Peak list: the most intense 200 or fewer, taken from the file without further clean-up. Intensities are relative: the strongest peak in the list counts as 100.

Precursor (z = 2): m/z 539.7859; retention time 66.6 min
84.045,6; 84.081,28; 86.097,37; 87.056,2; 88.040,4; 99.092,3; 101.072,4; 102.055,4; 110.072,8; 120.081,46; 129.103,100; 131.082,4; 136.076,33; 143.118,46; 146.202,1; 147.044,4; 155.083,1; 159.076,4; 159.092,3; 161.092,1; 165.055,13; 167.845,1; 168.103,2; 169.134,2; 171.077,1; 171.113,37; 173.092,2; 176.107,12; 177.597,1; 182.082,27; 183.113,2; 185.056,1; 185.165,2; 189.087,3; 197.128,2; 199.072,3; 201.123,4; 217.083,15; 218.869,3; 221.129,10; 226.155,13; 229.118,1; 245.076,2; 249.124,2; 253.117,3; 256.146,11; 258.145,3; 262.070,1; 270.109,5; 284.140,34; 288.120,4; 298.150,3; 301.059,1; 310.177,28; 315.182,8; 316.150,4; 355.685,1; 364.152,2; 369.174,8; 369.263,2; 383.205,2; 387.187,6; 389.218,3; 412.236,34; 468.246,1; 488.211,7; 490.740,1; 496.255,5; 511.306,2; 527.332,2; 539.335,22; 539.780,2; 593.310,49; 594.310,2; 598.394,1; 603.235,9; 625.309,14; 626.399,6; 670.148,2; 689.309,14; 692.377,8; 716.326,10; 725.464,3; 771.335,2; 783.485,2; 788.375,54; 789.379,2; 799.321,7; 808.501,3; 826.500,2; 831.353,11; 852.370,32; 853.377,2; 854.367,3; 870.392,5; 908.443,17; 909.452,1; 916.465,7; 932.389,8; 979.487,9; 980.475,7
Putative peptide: VASEVPWKY (very high)
Modified residues: none; Formula: C52H75N11O14; Calculated monoisotopic mass: 1077.5495 Da; Cleavages seen: 8 of 8; Neutral mass: 1077.557 Da
Fragment annotation: 593.310 y4 | 143.118 a2 | 171.113 b2 | 412.236 int. PWK | 136.076 imm Y | 84.081 imm K-NH3 | 310.177 y2 | 182.082 y1 | 908.443 y7 | 979.487 y8 | 369.174 b4-H2O | 692.377 y5 | 387.187 b4 | 84.045 imm E-H2O | 496.255 y3 | 270.109 int. ASE-H2O | 288.120 int. ASE | 316.150 int. SEV | 102.055 imm E | 258.145 b3 | 159.092 imm W | 511.306 int. VPWK | 539.780 p++ | 383.205 int. VPW | 594.310 y4 isotope | 468.246 b5-H2O | 909.452 y7 isotope

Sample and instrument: organism=Homo sapiens. Recorded for this sample: extract: MHC class I immunoprecipitated peptides. Data were acquired on peptides that had not been treated with a protease. Instrument of acquisition: orbitrap.